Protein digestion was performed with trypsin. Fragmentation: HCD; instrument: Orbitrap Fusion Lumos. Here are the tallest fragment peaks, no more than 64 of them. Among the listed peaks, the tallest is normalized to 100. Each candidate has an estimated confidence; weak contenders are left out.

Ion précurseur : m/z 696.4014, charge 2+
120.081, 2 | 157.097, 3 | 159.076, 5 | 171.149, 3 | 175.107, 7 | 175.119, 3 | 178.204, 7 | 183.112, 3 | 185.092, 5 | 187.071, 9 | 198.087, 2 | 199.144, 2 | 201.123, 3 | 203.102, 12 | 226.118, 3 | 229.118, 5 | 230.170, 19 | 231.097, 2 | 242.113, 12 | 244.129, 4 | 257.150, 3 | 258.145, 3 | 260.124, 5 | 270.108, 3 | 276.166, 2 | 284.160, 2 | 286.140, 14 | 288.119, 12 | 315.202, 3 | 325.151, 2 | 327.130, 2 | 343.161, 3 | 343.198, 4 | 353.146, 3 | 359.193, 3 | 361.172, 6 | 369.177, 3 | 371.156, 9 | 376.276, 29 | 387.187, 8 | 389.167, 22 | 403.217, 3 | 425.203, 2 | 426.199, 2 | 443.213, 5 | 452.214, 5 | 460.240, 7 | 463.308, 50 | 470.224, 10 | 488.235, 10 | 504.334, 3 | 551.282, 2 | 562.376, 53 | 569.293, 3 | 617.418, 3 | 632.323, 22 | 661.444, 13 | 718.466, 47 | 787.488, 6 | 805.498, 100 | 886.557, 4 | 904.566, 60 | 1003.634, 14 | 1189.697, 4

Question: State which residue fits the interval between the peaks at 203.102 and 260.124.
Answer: The gap amounts to 57.022; the matching residue is glycine (G) at residue mass 57.021.

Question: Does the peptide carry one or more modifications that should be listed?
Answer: Yes. Modification entry: a TMT 6/10/11-plex tag on K12.

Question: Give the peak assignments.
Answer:
- 376.276: y1 +K[TMT6plex]
- 463.308: y2 +S
- 562.376: y3 +V
- 661.444: y4 +V
- 718.466: y5 +G
- 805.498: y6 +S
- 904.566: y7 +V
- 1003.634: y8 +V
- 1189.697: y10 +GE
- 203.102: b2 +TT
- 260.124: b3 +G
- 389.167: b4 +E
- 488.235: b5 +V
- 787.488: y6-H2O
- 886.557: y7-H2O
- 185.092: b2-H2O
- 242.113: b3-H2O
- 371.156: b4-H2O
- 470.224: b5-H2O
- 569.293: b6-H2O
- 175.107: a2
- 361.172: a4
- 460.240: a5
- 157.097: int GV
- 159.076: int TG
- 171.149: int VV-CO
- 187.071: int GE
- 199.144: int VV
- 201.123: int EV-CO
- 226.118: int VSG-H2O
- 229.118: int EV
- 244.129: int VSG
- 270.108: int TGE-H2O
- 286.140: int GEV
- 288.119: int TGE
- 343.198: int VVSG
- 387.187: int TGEV
- 230.170: intact tag

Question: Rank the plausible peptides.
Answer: TTGEVVSGVVSK[TMT6plex]
Assignment confidence: very high

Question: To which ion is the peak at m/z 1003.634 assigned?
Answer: The ion at m/z 1003.634 is y8, corresponding to the last 8 residues (VVSGVVSK), charge 1+.

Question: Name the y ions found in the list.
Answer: y1, y2, y3, y4, y5, y6, y7, y8 and y10.

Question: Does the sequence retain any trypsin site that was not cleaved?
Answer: Missed sites: 0.